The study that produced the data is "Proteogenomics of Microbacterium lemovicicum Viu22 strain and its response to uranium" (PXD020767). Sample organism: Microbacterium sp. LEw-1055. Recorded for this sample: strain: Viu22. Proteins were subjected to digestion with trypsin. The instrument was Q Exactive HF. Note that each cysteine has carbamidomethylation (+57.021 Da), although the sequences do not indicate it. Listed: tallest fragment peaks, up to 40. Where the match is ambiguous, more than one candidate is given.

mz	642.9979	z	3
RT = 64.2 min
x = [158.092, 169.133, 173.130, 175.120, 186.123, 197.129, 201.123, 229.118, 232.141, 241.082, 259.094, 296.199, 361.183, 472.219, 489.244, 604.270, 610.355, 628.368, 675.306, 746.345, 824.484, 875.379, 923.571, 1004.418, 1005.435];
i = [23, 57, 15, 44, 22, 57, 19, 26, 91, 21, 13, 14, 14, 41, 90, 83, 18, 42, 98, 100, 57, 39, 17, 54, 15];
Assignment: GKLSLEPVVEEAADQEGR
Conf.: very strong
Bond coverage: 12 of 17; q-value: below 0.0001
Annotated peaks:
- y1, 175.120
- y2, 232.141
- y3, 361.183
- y4, 489.244
- y5, 604.270
- y6, 675.306
- y7, 746.345
- y8, 875.379
- y9, 1004.418
- b2, 186.123
- b6, 628.368
- b8, 824.484
- b9, 923.571
- y1-NH3, 158.092
- y4-NH3, 472.219
- b6-H2O, 610.355
- int(PV-CO), 169.133
- int(LS-CO), 173.130
- int(PV), 197.129
- int(LS), 201.123
- int(VE), 229.118
- int(EE-H2O), 241.082
- int(EE), 259.094
- int(PVV), 296.199